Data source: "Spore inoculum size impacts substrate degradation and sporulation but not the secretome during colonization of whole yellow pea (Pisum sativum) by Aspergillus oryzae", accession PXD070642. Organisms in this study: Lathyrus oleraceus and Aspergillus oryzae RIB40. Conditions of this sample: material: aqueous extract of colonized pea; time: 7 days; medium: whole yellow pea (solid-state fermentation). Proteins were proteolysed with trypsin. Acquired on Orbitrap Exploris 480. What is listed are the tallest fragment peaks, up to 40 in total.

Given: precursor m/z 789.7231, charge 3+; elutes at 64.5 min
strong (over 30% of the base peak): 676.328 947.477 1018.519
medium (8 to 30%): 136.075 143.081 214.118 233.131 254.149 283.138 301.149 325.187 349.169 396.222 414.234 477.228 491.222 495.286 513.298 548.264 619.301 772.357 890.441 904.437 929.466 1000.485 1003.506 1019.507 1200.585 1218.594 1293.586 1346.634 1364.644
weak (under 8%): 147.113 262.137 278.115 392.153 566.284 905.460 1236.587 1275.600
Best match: AAASIVYNNVAGSMAGTLGAAQSDK
Probability correct: 99%
Alternatives: none
Modified residues: none
Calculated monoisotopic mass: 2366.1536 Da
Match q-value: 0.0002
Species: Aspergillus oryzae
Peaks accounted for: 136.08 (Imm-Y); 143.08 (b2); 147.11 (y1); 214.12 (b3); 262.14 (y2); 283.14 (b4-H2O); 301.15 (b4); 349.17 (y3); 392.15 (int. YNN); 396.22 (b5-H2O); 414.23 (b5); 477.23 (y4); 491.22 (int. VYNN); 495.29 (b6-H2O); 513.30 (b6); 548.26 (y5); 566.28 (y12-H2O^2); 619.30 (y6); 676.33 (y7); 890.44 (y9); 904.44 (b9); 929.47 (y10-H2O); 947.48 (y10); 1000.49 (y11-H2O); 1003.51 (b10); 1018.52 (y11); 1200.59 (b13-H2O); 1218.59 (b13); 1236.59 (y13); 1275.60 (y14-H2O); 1293.59 (y14); 1346.63 (y15-H2O); 1364.64 (y15)